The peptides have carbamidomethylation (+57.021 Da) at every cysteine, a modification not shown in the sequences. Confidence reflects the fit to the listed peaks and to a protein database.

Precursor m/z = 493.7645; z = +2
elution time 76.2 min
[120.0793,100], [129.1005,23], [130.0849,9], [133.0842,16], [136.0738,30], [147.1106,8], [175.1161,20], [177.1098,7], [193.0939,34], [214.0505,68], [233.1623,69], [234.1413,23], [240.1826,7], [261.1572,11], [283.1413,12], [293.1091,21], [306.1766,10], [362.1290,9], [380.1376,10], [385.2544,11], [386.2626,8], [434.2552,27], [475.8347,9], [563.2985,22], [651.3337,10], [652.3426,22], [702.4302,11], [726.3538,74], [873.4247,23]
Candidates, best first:
* IFYESLSK, 0.50
* LFYESLSK, 0.50
Annotation under the best match: y1 at 147.11 | y2 at 234.14 | y4 at 434.26 | y5 at 563.30 | y6 at 726.35 | y7 at 873.42 | b2 at 261.16 | y1-H2O at 129.10 | y1-NH3 at 130.08 | a2 at 233.16 | internal YE at 293.11 | internal YES-H2O at 362.13 | internal YES at 380.14 | imm(F) at 120.08 | imm(Y) at 136.07

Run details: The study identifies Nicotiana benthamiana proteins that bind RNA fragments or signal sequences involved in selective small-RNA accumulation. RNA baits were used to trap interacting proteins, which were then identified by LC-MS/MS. Conditions of this sample: organism: Nicotiana benthamiana. Digested with trypsin. Instrument used: Orbitrap Exploris 480. Fragmentation used: HCD.